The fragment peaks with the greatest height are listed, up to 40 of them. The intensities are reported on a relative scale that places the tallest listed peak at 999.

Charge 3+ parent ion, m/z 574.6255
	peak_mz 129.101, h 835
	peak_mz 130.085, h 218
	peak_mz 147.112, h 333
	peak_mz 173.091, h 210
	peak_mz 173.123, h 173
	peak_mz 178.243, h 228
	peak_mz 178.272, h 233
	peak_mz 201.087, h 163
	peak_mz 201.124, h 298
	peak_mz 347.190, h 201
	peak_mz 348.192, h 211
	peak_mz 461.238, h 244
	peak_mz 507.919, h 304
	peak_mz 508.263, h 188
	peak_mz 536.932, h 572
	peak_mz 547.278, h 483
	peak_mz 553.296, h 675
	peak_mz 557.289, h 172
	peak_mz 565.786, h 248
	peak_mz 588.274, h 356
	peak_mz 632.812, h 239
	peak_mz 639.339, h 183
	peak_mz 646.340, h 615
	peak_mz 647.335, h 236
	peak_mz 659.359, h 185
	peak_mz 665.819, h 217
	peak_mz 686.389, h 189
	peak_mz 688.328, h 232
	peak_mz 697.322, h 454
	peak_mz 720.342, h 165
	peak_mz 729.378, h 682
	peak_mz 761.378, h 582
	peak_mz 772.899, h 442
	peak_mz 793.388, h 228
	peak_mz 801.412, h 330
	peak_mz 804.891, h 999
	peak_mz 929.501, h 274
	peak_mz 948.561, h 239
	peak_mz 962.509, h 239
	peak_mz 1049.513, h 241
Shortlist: {"LSKEDIDKM[Oxidation]VAEAEK": "secure"}
Formula: C72H124N18O28S; Calculated mass: 1720.8553 Da; Precursor mass error: -0.4 ppm; Share of listed intensity explained: 72%; Bonds covered: 10 of 14; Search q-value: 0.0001; Residues the ladder does not order: D5-D7, A11-E12, A13-E14
Fragment ions: {"y1-H2O": 129.101, "y1-NH3": 130.085, "y1": 147.112, "internal-AE-CO": 173.091, "internal-AE": 201.087, "b2": 201.124, "y3": 347.190, "y8++": 461.238, "y13+++": 507.919, "y14+++": 536.932, "y5": 547.278, "precursor-CH4SO+++": 553.296, "y11++": 632.812, "y6": 646.340, "y12-H2O++": 688.328, "y12++": 697.322, "y7-CH4SO": 729.378, "y13++": 761.378, "y14-CH4SO++": 772.899, "y7": 793.388, "b7": 801.412, "y14++": 804.891, "b8": 929.501}

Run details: Sample details: organism: Saccharomyces cerevisiae. Digest: trypsin. Dissociation method: HCD.